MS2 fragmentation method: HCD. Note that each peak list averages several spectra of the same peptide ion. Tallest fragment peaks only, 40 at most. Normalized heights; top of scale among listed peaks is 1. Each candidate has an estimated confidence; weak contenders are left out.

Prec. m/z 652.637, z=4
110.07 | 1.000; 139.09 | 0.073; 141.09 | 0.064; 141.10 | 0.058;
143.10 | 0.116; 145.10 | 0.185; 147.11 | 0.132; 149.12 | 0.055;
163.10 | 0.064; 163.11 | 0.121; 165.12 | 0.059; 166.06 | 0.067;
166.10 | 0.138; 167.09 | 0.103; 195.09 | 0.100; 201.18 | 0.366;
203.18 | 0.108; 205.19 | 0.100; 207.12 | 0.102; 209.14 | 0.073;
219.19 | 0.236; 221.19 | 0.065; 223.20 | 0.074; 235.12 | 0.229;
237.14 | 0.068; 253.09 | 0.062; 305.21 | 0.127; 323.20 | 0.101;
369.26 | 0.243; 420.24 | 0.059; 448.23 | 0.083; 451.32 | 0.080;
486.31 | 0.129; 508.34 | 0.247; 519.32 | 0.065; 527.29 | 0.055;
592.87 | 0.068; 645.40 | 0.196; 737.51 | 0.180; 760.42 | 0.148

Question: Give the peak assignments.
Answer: y1 at 451.32; y2 at 508.34; y3 at 645.40; y3^2+ at 323.20; y4 at 760.42; y7^2+ at 527.29; b1 at 737.51; b1^2+ at 369.26; b3^2+ at 486.31; b5^2+ at 592.87; int(GH-CO) at 167.09; int(GH) at 195.09; int(PH-CO) at 207.12; int(HV-CO) at 209.14; int(PH) at 235.12; int(HV) at 237.14; int(DH) at 253.09; int(PHVN) at 448.23; imm H at 110.07; cleaved tag at 305.21

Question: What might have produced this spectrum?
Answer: [iTRAQ8plex]-K[iTRAQ8plex]PHVNVGTIGHVDHGK[iTRAQ8plex]
How sure: confident

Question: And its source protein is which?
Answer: Elongation factor Tu 2 (tufB, P0CE48), residues 10 to 25 (not unique: other genes encoding it, 1).

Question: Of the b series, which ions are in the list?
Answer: b1, b3 and b5.